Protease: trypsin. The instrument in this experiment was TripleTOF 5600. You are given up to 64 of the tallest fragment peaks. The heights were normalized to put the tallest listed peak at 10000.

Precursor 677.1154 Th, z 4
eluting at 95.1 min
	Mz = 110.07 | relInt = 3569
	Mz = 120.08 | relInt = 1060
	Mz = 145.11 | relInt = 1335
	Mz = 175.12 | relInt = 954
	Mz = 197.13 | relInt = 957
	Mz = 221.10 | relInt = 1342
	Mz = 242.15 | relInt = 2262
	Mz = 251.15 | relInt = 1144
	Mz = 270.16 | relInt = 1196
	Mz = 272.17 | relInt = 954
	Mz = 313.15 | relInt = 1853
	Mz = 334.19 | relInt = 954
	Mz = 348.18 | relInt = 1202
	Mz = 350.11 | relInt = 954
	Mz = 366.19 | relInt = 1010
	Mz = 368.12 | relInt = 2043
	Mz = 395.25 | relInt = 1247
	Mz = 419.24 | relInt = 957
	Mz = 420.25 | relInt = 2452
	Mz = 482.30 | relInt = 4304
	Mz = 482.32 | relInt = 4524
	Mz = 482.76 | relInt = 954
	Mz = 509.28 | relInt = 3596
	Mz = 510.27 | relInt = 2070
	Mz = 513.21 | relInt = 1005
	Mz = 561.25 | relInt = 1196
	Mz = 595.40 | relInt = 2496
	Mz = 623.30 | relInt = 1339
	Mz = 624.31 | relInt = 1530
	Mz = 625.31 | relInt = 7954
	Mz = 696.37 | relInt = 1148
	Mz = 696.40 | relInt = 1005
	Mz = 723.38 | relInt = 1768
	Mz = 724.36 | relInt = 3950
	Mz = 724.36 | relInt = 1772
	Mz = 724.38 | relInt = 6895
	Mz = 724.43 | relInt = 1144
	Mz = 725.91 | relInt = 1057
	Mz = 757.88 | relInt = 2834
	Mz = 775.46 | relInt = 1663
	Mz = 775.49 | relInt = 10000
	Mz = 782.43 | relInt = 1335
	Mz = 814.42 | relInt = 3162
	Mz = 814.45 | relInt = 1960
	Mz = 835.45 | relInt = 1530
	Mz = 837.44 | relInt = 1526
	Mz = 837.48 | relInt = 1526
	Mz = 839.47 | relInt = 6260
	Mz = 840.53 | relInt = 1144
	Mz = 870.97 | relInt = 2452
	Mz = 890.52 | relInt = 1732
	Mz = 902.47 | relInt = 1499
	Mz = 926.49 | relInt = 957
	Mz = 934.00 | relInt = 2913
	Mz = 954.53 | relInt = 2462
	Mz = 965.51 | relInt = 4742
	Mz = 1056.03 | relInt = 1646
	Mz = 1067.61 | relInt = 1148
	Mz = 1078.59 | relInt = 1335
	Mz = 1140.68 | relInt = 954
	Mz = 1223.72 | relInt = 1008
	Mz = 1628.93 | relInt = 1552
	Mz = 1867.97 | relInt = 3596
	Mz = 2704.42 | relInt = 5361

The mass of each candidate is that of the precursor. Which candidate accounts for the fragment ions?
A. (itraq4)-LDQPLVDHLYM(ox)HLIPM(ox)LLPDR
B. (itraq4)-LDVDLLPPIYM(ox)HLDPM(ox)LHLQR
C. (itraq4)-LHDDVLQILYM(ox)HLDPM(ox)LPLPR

Answer: C
Totals of matched b and y ions: 1 for A, 1 for B and 17 for C.

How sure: high
Fragment ions:
y1	175.12
b2	395.25
b6 2+	419.24
y7 2+	420.25
y4	482.32
b3	510.27
internal-M(ox)HLD	513.21
internal-LYM(ox)H	561.25
y5	595.40
b4	625.31
b5	724.38
y12 2+	757.88
y7-CH4SO	775.49
y13 2+	814.42
b6	837.44
y7	839.47
y14 2+	870.97
y8-CH4SO	890.52
y15-NH3 2+	926.49
b14 2+	934.00
b7	965.51
b16 2+	1056.03
y9	1067.61
b8	1078.59